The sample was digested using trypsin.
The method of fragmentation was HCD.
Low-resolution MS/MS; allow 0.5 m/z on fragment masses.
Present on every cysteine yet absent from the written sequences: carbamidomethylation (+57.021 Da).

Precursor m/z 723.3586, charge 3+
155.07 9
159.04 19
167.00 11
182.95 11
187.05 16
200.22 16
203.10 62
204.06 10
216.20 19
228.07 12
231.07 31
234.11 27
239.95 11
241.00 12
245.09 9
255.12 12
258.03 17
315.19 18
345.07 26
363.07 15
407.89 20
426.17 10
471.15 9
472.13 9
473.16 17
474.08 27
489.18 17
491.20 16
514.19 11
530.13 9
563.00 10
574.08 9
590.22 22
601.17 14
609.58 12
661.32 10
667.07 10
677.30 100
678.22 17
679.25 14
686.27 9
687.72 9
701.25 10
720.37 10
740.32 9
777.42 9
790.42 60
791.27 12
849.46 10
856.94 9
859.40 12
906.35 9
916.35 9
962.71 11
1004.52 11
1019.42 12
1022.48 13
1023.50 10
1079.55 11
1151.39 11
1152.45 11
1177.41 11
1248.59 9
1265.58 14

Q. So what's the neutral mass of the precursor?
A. Mass (neutral) 2167.054 Da, computed as (m/z − 1.00728) × 3.

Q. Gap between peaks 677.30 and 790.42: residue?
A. With a residue mass of 113.08, leucine or isoleucine (L/I) matches the gap of 113.12.

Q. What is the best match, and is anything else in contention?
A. TEEELKEYENLISVQESK
Confidence: 99%
Alternative assignments: nothing close

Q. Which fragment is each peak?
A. 203.10 -> a2; 231.07 -> b2; 234.11 -> y2; 363.07 -> y3; 471.15 -> b4-H2O; 473.16 -> y4-H2O; 489.18 -> b4; 491.20 -> y4; 574.08 -> y10²⁺; 590.22 -> y5; 677.30 -> y6; 678.22 -> y6 13C; 790.42 -> y7; 791.27 -> y7 13C; 859.40 -> b7; 1022.48 -> b8; 1023.50 -> b8 13C; 1151.39 -> b9; 1265.58 -> b10

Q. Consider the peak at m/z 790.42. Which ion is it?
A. What appears at m/z 790.42 is y7, namely the last 7 residues (ISVQESK), charge 1+.

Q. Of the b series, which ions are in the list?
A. b2, b4, b7, b8, b9 and b10.

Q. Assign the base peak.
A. The ion y6 gives the peak at m/z 677.30; it corresponds to the last 6 residues (SVQESK), charge 1+.